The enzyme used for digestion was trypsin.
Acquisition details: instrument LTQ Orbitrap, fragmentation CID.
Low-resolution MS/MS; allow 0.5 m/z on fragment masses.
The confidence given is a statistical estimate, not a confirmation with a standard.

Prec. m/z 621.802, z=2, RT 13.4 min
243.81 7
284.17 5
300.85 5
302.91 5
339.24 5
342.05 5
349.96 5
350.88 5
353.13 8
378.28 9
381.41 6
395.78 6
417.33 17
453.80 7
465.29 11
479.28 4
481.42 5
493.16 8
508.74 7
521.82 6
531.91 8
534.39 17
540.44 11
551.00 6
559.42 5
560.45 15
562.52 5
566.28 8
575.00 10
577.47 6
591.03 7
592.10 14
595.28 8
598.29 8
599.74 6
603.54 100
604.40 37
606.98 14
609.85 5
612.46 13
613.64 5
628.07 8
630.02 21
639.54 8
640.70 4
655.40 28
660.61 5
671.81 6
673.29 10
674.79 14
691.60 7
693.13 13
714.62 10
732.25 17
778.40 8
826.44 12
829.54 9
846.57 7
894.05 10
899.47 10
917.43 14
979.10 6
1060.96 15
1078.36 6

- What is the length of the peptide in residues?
  The peptide has 12 residues.

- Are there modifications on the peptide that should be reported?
  No.

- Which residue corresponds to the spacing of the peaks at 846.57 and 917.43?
  The spacing of 70.86 matches alanine (A), whose residue mass is 71.04.

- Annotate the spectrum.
  y4 at 417.33 | y6 at 603.54 | y7 at 732.25 | y8 at 846.57 | y9 at 917.43 | b8 at 826.44 | y8-NH3 at 829.54 | y9-H2O at 899.47 | b5-H2O at 493.16 | y6 M+1 at 604.40

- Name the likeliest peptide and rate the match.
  {"EPVANEADNGVK": "near certain, 99%"}

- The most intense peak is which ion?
  Ion y6 is the peak at m/z 603.54: the last 6 residues (ADNGVK), charge 1+.